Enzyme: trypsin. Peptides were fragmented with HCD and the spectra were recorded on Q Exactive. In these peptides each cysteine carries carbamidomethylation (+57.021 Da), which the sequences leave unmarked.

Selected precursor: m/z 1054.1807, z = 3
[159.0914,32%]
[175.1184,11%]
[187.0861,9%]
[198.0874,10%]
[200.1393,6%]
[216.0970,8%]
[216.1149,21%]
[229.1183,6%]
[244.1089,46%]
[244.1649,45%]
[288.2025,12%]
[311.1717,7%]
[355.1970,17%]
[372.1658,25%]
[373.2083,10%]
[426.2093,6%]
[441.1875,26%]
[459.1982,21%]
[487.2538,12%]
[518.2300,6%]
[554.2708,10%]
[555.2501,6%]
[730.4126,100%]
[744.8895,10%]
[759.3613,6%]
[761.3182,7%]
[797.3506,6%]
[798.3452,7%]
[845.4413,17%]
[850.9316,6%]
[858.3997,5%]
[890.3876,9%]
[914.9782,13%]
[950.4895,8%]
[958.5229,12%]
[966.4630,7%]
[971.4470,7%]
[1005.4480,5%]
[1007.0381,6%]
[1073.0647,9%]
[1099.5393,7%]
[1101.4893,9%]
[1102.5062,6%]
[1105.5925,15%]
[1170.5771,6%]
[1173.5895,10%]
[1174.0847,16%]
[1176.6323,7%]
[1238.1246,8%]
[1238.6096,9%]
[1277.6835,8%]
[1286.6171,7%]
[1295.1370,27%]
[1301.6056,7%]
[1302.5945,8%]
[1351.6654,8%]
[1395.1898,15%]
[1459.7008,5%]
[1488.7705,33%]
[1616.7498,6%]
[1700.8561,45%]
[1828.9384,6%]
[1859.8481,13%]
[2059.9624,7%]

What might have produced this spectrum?
GWQSINESDMLAKPDPNTAFIDPFIEPK
Match confidence: 99%
Alternative assignments: none

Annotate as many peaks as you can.
159.0914 [immonium W], 198.0874 [int QS-H2O], 200.1393 [int AK], 216.0970 [int QS], 216.1149 [a2], 229.1183 [int ID], 244.1089 [b2], 244.1649 [y2], 355.1970 [y3-H2O], 372.1658 [b3], 373.2083 [y3], 441.1875 [b4-H2O], 459.1982 [b4], 487.2538 [int PFIE], 554.2708 [b5-H2O], 555.2501 [b5-NH3], 730.4126 [y6], 744.8895 [y13++], 797.3506 [b7-H2O], 798.3452 [b7-NH3], 845.4413 [y7], 850.9316 [y15++], 914.9782 [y16++], 950.4895 [y17++], 958.5229 [y8], 1007.0381 [y18++], 1105.5925 [y9], 1173.5895 [y21++], 1174.0847 [y21++ iso1], 1176.6323 [y10], 1277.6835 [y11], 1286.6171 [y23-NH3++], 1295.1370 [y23++], 1351.6654 [y24++], 1395.1898 [y25++], 1488.7705 [y13], 1700.8561 [y15], 1828.9384 [y16]